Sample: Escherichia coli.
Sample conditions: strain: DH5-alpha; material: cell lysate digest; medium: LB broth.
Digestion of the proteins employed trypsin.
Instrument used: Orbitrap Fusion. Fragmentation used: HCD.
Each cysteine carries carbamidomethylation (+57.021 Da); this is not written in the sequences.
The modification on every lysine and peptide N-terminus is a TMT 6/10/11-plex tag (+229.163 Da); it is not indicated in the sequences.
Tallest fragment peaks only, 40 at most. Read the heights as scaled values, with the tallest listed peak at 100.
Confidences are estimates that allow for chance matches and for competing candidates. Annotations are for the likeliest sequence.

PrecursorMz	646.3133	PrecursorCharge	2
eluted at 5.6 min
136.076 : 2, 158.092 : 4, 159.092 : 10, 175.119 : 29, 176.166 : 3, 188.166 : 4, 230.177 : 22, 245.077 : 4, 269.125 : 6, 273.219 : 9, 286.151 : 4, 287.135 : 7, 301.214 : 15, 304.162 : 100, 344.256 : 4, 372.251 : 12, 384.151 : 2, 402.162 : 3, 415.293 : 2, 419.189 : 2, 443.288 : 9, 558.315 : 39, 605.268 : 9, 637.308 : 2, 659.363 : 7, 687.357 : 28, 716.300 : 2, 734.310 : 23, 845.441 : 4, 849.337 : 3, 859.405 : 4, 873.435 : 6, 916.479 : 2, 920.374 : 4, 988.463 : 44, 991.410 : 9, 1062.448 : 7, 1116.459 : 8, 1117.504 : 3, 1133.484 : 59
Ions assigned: 175.119 [y1+]; 304.162 [y2+]; 419.189 [y3+]; 605.268 [y4+]; 734.310 [y5+]; 849.337 [y6+]; 920.374 [y7+]; 991.410 [y8+]; 558.315 [b4+]; 687.357 [b5+]; 873.435 [b6+]; 988.463 [b7+]; 1117.504 [b8+]; 158.092 [y1-NH3+]; 286.151 [y2-H2O+]; 287.135 [y2-NH3+]; 402.162 [y3-NH3+]; 716.300 [y5-H2O+]; 845.441 [a6+]; 637.308 [precursor-H2O++]; 245.077 [internal DE]; 159.092 [immonium W]
Sequences that fit: {"AAADEWDER": 0.99}
Mods: only the fixed ones
Chemical formula: C52[13C]4H83N14[15N]O20
Calculated mass: 1290.6043 Da
Precursor error: +6.0 ppm
Intensity explained: 66%
Backbone bonds with an ion: 8 of 8
From protein: Acidic protein MsyB (msyB, P25738)
Residues: 116-124
Species: Escherichia coli
Observed mass: 1290.612 Da
Order not shown by the fragments: none